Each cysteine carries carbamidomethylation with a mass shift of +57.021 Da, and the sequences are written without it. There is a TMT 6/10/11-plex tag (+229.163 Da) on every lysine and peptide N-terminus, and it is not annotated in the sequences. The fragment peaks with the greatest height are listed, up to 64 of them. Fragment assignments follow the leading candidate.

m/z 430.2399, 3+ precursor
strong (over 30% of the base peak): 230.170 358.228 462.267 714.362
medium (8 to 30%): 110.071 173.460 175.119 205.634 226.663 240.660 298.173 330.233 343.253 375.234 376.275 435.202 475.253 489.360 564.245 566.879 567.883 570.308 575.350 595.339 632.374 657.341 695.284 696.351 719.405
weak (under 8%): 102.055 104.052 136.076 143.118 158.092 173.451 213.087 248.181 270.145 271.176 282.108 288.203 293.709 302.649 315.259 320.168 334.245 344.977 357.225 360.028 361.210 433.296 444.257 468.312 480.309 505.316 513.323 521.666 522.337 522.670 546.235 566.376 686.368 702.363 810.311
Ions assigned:
462.267	y4
358.228	b1
714.362	b5
230.170	tag ion
175.119	y1
570.308	b3
696.351	b5-H2O
719.405	y7
632.374	y6
575.350	y5
375.234	y3
657.341	b4
330.233	a1
271.176	y2-NH3
686.368	a5
288.203	y2
158.092	y1-NH3
213.087	internal PD
357.225	y3-H2O
444.257	y4-H2O
Possible identities:
#1 QPDSGISSIR (confidence 99%)
PTMs: only the fixed ones
Elemental formula: C51[13C]4H94N15[15N]O19
Monoisotopic mass: 1287.6986 Da
Error: -0.5 ppm
Intensity explained: 55%
Protein's organism: Homo sapiens
Neutral mass: 1287.698 Da

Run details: The sample analysed here came from Homo sapiens. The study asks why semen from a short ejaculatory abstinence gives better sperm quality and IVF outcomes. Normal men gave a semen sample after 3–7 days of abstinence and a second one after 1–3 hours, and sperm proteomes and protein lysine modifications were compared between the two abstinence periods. Conditions of this sample: material: sperm from semen; clinical group: normal. Protein digestion was performed with trypsin. The fragmentation method was HCD, and the measurements were made on Orbitrap Fusion.